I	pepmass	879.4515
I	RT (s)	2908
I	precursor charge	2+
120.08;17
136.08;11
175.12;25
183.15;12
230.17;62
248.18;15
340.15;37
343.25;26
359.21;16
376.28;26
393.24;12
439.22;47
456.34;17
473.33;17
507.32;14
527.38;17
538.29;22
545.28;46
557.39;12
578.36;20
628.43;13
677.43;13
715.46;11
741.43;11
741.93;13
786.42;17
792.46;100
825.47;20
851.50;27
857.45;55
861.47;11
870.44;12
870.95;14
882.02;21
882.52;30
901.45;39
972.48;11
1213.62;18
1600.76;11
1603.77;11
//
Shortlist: {"[+229.1629]-EADIQN[+0.9840]FTSFISR": "80%"}
Marked peaks: [(120.08, "imm(F)"), (175.12, "y1"), (230.17, "whole tag"), (359.21, "b1"), (545.28, "b3"), (786.42, "b5"), (857.45, "y7"), (870.44, "precursor-H2O++"), (901.45, "b6"), (972.48, "y8"), (1213.62, "y10")]

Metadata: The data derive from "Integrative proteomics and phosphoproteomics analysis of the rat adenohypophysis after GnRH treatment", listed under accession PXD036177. The sample was prepared from Rattus norvegicus. Sample conditions: material: adenohypophysis; multiplexed conditions: negative control and GnRH (gonadorelin) treated. The proteins were cleaved with trypsin. Fragmentation by HCD; spectra measured on Q Exactive HF.